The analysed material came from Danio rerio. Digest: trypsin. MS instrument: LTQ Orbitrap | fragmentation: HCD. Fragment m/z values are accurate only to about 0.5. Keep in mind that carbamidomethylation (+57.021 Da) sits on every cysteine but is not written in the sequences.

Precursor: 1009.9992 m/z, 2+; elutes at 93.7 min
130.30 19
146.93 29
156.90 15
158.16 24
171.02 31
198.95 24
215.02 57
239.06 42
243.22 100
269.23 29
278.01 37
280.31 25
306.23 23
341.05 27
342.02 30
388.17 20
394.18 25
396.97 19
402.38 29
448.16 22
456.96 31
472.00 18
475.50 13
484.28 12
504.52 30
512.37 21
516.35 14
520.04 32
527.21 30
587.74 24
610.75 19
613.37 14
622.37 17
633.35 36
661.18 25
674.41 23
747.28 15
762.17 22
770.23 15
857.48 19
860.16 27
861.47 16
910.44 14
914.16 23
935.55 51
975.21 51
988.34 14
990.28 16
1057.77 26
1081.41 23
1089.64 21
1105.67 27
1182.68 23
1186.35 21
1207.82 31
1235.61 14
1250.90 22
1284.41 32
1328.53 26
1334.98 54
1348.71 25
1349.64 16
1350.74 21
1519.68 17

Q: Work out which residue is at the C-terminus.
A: K = lysine.

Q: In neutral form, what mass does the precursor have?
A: 2017.984 Da [(m/z − 1.00728) × 2].

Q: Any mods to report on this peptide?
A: No, nothing to report.

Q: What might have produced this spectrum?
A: IEVASSVFEFYNCAGVVK
Reliability: 0.99
Alternatives: nothing close

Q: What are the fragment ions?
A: b2 243.22, a2 215.02, y6 633.35, b3 342.02, y1 146.93, y4 402.38, y9 1057.77, y13 1519.68, y7 747.28, y8 910.44

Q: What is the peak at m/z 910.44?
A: At m/z 910.44 the ion is y8, which denotes the last 8 residues (YNCAGVVK), charge 1+.

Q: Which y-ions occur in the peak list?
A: y1, y4, y6, y7, y8, y9 and y13.

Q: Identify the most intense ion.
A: The peak at m/z 243.22 belongs to b2, i.e. the first 2 residues (IE), charge 1+.